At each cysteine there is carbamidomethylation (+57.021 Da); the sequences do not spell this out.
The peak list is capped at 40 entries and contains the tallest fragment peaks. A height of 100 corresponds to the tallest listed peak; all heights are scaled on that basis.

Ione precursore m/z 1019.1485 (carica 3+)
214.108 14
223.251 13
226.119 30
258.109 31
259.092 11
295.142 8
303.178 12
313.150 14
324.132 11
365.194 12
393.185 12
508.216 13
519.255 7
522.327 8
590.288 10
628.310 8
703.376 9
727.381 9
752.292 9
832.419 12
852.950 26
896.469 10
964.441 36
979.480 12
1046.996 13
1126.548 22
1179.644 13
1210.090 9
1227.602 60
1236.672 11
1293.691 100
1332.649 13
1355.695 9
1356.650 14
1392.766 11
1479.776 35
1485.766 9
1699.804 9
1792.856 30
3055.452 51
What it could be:
#1 PSAHDEDLVSAYANTEKTFFELASEQR (0.99)
Calculated mass: 3054.4207 Da; Mass error: +1.0 ppm; Matched intensity: 36%; Bonds covered: 15 of 26; Species: Nitrososphaera viennensis; Neutral mass: 3054.424 Da
Matched peaks: y2 (303.178); internal-AHD (324.132); a4 (365.194); b4 (393.185); b5 (508.216); y4 (519.255); y5 (590.288); y6 (703.376); b7 (752.292); y7 (832.419); b9 (964.441); y8 (979.480); y9 (1126.548); y21^2+ (1210.090); y10 (1227.602); y11 (1355.695); y14 (1699.804)

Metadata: Taxonomy: Nitrososphaera viennensis EN76. Recorded for this sample: strain: EN76; material: cells; treatment: copper limitation (TETA chelator); time: 13 days; extract: TRIzol protein extract. Enzymatic digestion was performed using trypsin. What were the spectra measured on? Q Exactive Plus. Note that fragments of known charge are reported as if singly charged.